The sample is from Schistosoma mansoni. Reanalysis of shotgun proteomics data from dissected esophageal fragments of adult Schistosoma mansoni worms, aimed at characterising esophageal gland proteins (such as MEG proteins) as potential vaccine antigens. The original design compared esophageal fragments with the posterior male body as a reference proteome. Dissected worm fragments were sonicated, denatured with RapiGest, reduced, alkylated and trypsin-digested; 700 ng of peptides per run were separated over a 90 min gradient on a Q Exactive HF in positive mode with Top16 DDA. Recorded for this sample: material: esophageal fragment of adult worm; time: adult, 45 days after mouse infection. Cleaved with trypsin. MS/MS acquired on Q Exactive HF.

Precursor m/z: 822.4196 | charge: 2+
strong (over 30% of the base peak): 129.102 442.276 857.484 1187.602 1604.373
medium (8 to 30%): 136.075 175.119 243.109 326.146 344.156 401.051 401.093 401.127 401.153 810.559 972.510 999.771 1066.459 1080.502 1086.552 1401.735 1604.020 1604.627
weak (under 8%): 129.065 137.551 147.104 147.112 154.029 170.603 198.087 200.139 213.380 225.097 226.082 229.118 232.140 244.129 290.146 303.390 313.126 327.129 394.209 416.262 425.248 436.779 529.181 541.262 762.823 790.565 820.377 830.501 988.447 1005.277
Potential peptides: {"QNTITNDNTSIPIGR": "high"}
Modified residues: none | Chemical formula: C67H114N22O26 | Calculated mass: 1642.8275 Da | Error: -1.7 ppm | Intensity explained: 54% | Bond coverage: 9 of 14 | Organism: Schistosoma mansoni | Measured neutral mass: 1642.825 Da | Order not shown by the fragments: Q1-N2, N8-I11, P12-I13
Ions assigned: 175.119 is y1, 225.097 is b2-H2O, 226.082 is b2-NH3, 232.140 is y2, 243.109 is b2, 326.146 is b3-H2O, 327.129 is b3-NH3, 344.156 is b3, 425.248 is y4-NH3, 442.276 is y4, 541.262 is b5-NH3, 857.484 is y8, 972.510 is y9, 1086.552 is y10, 1187.602 is y11, 1401.735 is y13